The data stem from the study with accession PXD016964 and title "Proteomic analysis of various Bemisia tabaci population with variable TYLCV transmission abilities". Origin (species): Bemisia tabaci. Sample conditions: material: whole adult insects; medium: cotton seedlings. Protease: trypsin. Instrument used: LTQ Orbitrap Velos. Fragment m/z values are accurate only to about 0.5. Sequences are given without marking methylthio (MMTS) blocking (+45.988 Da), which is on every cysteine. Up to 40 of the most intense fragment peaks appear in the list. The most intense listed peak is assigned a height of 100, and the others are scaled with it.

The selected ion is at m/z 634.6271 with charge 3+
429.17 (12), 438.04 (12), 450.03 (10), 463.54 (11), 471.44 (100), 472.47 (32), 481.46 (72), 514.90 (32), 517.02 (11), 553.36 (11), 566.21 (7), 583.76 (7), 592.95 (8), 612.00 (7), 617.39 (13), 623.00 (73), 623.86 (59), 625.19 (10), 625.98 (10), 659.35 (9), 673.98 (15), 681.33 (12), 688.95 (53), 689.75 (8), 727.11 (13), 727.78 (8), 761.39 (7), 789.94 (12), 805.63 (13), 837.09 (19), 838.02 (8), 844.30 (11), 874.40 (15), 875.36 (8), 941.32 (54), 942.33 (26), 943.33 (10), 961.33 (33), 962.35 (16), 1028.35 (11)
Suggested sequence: YERPISQSPYDDFER [confident]
Modified residues: none | Intensity explained: 51% | Backbone bonds with an ion: 8 of 14 | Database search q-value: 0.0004
Assignments:
| m/z | ion |
|---|---|
| 471.44 | y7²⁺ |
| 481.46 | b8²⁺ |
| 941.32 | y7 |
| 961.33 | b8 |
| 514.90 | y8²⁺ |
| 942.33 | y7 13C |
| 962.35 | b8 13C |
| 874.40 | b7 |
| 805.63 | y13²⁺ |
| 681.33 | y5 |
| 429.17 | b7-NH3²⁺ or b7-H2O²⁺ |
| 1028.35 | y8 |
| 844.30 | y6 |
| 659.35 | b5 |
| 875.36 | b7 13C |
| 727.78 | y12²⁺ |
| 566.21 | y4 |